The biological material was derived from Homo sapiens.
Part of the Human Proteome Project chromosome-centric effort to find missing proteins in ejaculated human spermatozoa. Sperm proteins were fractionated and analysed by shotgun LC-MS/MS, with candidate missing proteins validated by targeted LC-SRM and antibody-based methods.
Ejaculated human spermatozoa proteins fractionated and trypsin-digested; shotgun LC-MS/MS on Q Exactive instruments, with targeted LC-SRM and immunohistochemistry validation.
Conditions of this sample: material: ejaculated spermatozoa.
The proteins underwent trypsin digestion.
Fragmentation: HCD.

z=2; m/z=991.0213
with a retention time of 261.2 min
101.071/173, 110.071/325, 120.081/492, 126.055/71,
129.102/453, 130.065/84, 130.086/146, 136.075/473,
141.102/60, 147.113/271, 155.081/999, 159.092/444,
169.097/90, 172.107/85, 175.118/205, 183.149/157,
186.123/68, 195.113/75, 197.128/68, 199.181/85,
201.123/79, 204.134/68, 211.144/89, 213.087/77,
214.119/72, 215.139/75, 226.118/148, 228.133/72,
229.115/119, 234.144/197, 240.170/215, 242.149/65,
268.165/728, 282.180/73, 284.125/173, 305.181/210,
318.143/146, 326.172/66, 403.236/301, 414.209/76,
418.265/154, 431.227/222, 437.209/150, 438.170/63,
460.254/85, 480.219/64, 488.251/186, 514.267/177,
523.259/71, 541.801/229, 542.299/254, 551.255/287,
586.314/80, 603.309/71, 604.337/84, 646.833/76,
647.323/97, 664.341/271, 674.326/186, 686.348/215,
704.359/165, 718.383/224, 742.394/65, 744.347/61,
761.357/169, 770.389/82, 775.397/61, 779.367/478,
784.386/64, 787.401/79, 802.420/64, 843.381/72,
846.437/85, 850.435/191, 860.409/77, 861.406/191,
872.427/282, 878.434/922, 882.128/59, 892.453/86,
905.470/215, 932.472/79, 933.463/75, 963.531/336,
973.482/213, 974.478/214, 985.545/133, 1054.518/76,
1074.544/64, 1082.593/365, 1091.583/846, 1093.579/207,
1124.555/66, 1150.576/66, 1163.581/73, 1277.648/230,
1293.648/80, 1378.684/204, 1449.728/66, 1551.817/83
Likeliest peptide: PGIYTATWPYLNWIASK
Certainty: good
Could also be: n/a
Modifications: none; Calculated mass: 1980.0145 Da; Error: +6.8 ppm; Cleavages seen: 13 of 16; Protein's organism: Homo sapiens; Neutral mass: 1980.028 Da; Order not shown by the fragments: P1-G2, P9-L11
Peak identities: b2 155.081, y9 1091.583, b3 268.165, Y immonium 136.075, y1-H2O 129.102, W immonium 159.092, b8-H2O 872.427, y1 147.113, y10 1277.648, y6 718.383, b4 431.227, y15-NH3^2 905.470, b7-H2O 686.348, a3 240.170, y3 305.181, y2 234.144, internal PYLN 488.251, internal PYLNW 674.326, b5-H2O 514.267, b7 704.359, y4 418.265, y1-NH3 130.086, y5 604.337, internal LNW 414.209, b6 603.309, y12 1449.728, y9-NH3 1074.544